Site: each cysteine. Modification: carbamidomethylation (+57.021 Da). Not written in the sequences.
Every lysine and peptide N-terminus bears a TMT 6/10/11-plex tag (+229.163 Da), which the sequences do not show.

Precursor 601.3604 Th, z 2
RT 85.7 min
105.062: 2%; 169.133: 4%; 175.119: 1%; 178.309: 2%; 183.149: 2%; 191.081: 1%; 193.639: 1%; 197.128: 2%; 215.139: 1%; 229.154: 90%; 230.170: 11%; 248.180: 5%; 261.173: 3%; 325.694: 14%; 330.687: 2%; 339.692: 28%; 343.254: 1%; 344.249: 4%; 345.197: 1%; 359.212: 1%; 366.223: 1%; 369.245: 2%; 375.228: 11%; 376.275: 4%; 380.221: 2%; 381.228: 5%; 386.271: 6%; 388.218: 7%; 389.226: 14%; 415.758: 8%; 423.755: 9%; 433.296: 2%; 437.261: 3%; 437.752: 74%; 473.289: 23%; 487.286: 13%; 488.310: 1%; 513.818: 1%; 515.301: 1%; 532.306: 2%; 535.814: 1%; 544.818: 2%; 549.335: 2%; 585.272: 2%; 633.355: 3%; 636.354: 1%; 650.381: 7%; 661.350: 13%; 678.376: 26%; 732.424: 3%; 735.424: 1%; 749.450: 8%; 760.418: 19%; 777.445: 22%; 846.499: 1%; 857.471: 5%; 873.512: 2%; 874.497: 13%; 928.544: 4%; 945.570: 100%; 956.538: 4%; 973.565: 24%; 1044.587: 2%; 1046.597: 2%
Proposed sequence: RYEVPVPL, 0.99
Modifications: only the fixed ones
Theoretical neutral mass: 1200.7069 Da
Error: -0.6 ppm
Backbone bonds with an ion: 7 of 7
Neutral mass: 1200.706 Da
Specificity: one end was not made by the enzyme
Peak assignments: 229.154 is y2 | 386.271 is b1 | 549.335 is b2 | 678.376 is b3 | 777.445 is b4 | 389.226 is b4++ | 874.497 is b5 | 437.752 is b5++ | 973.565 is b6 | 487.286 is b6++ | 535.814 is b7++ | 532.306 is b2-NH3 | 661.350 is b3-NH3 | 760.418 is b4-NH3 | 380.221 is b4-H2O++ | 857.471 is b5-NH3 | 956.538 is b6-NH3 | 650.381 is a3 | 749.450 is a4 | 846.499 is a5 | 945.570 is a6 | 169.133 is internal VP-CO | 197.128 is internal VP | 230.170 is cleaved tag

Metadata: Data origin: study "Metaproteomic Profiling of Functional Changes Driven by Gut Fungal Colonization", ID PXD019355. The material is from Mus musculus. The sample: material: jejunal tissue. Digestion was done with trypsin. Mass spectrometer Orbitrap Fusion Lumos, fragmentation HCD.